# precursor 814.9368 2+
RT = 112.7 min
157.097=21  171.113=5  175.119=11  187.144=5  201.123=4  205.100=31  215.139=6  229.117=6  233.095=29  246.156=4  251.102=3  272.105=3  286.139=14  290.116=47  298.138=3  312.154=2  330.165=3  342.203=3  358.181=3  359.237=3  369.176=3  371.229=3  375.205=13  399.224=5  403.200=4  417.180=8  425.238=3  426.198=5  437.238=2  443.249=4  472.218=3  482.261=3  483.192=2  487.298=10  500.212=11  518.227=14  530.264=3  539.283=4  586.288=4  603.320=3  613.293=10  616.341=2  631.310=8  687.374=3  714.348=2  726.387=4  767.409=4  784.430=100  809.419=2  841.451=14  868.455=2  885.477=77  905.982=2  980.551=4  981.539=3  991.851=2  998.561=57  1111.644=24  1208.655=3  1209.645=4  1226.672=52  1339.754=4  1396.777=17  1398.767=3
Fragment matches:
175.119,y1
246.156,y2
359.237,y3
487.298,y4
616.341,y5
687.374,y6
784.430,y7
885.477,y8
998.561,y9
1111.644,y10
1226.672,y11
1339.754,y12
1396.777,y13
233.095,b2
290.116,b3
403.200,b4
518.227,b5
631.310,b6
767.409,y7-NH3
868.455,y8-NH3
980.551,y9-H2O
981.539,y9-NH3
1208.655,y11-H2O
1209.645,y11-NH3
272.105,b3-H2O
500.212,b5-H2O
726.387,b7-H2O
205.100,a2
375.205,a4
603.320,a6
171.113,internal GI
187.144,internal LT-CO
201.123,internal ID-CO
215.139,internal LT
229.117,internal ID
286.139,internal GID
298.138,internal PAE
342.203,internal IDL
399.224,internal GIDL
417.180,internal MGID
426.198,internal PAEQ
443.249,internal DLLT
539.283,internal PAEQI
Peptide call: TMGIDLLTPAEQIAR
Estimated probability: 0.99
Mods: none
Formula: C70H121N19O23S
Theoretical neutral mass: 1627.8603 Da
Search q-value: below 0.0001
Source protein: Phospholipid/glycerol acyltransferase domain-containing protein (SPO0716, Q5LVI5)
Residues: 82-96
Organism: Ruegeria pomeroyi
Residues the ladder does not order: T1-M2

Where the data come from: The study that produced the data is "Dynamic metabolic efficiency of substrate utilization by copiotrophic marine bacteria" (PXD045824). The study covers Alteromonas macleodii and Ruegeria pomeroyi DSS-3. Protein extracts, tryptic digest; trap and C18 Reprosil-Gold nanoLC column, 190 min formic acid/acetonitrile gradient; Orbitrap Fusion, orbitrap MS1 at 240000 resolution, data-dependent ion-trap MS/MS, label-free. Sample details: strain: DSS-3; material: cells; medium: acetate. Protease used: trypsin. For these measurements the instrument was Orbitrap Fusion.